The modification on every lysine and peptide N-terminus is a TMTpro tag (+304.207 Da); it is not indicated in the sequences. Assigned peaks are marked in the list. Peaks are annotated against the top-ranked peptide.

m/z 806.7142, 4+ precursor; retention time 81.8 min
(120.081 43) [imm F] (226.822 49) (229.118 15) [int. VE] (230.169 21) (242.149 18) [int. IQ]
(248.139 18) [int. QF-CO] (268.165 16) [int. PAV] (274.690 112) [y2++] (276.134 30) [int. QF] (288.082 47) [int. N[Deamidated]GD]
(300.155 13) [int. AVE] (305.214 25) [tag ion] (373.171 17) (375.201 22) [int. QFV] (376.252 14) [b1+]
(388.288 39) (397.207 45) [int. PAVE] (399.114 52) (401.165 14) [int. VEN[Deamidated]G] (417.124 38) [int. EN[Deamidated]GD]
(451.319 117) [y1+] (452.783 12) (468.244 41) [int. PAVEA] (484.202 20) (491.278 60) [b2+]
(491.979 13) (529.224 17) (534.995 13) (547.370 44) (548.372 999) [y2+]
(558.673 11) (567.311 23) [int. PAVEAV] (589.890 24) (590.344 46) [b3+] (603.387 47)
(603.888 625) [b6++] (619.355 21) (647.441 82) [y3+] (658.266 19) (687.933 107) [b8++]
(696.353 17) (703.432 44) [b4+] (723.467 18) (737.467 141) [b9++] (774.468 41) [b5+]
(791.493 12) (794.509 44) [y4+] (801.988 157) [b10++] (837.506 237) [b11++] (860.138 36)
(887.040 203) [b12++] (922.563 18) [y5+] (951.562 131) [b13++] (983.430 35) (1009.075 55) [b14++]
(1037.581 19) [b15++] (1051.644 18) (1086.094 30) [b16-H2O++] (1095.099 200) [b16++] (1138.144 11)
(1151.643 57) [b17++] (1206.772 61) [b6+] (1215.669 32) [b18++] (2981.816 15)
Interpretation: ADVLAKPAVEAVEN[Deamidated]GDIQFVPK (98%)
Formula: C128[13C]21H242N28[15N]6O43; Precursor error: -1.4 ppm; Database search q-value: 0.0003; Neutral mass: 3222.828 Da; Residues the ladder does not order: P7-A8

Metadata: The proteins had been digested by trypsin. Recorded on Orbitrap Fusion Lumos.